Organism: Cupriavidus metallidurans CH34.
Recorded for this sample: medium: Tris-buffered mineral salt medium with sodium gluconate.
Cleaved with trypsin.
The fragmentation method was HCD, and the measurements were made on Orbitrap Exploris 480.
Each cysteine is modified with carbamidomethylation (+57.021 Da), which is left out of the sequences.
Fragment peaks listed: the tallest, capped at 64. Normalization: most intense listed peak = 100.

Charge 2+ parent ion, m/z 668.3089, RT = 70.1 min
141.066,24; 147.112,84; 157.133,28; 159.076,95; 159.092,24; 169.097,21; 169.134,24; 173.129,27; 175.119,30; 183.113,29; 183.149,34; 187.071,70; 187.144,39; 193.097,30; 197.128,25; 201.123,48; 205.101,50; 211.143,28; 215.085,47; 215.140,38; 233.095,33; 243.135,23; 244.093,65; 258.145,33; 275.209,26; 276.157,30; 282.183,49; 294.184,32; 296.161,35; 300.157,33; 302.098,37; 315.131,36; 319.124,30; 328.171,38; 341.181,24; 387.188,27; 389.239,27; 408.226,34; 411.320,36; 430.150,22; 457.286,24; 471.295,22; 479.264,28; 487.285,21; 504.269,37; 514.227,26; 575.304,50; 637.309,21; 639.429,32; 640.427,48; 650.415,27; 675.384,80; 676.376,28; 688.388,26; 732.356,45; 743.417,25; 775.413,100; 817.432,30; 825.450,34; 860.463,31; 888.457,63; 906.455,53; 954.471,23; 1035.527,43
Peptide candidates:
1. N[Deamidated]ADQMSLADIEK (confident)
Elemental formula: C54H90N14O23S
Calculated mass: 1334.6024 Da
Mass error: +0.6 ppm
Explained intensity: 35%
Source protein: Dihydrolipoyllysine-residue succinyltransferase component of 2-oxoglutarate dehydrogenase complex (sucB, Q1LLP8)
Residues whose order the peaks leave open: N1-A2
Annotation:
y7	775.41
a2	159.08
y1	147.11
b2	187.07
y8-H2O	888.46
y8	906.46
y5	575.30
y4	504.27
b3	302.10
internal ADQ	315.13
internal LAD	300.16
y2-H2O	258.15
y2	276.16
internal SLAD	387.19
y3	389.24
y6	688.39
b4	430.15